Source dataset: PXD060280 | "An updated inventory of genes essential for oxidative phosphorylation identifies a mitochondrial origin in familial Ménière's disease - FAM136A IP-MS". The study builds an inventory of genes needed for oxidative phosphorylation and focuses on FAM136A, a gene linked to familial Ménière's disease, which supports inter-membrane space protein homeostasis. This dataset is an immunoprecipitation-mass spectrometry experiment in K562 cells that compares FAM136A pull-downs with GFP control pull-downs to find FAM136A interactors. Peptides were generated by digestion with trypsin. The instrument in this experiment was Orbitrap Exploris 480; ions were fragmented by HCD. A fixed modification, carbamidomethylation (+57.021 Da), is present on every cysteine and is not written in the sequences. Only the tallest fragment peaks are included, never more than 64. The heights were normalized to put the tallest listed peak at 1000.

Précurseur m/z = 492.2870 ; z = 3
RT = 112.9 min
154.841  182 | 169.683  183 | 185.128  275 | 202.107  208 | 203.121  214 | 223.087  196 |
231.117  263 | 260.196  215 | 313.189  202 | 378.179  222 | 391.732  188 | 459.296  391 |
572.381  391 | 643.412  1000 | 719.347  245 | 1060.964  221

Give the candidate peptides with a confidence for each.
MVFINNIALAQIK
ID confidence: 99%

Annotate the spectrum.
| m/z | ion |
|---|---|
| 643.412 | y(6) |
| 572.381 | y(5) |
| 459.296 | y(4) |
| 185.128 | int(IA) |
| 231.117 | b(2) |
| 719.347 | b(6) |
| 378.179 | b(3) |
| 260.196 | y(2) |
| 203.121 | a(2) |
| 313.189 | int(LAQ) |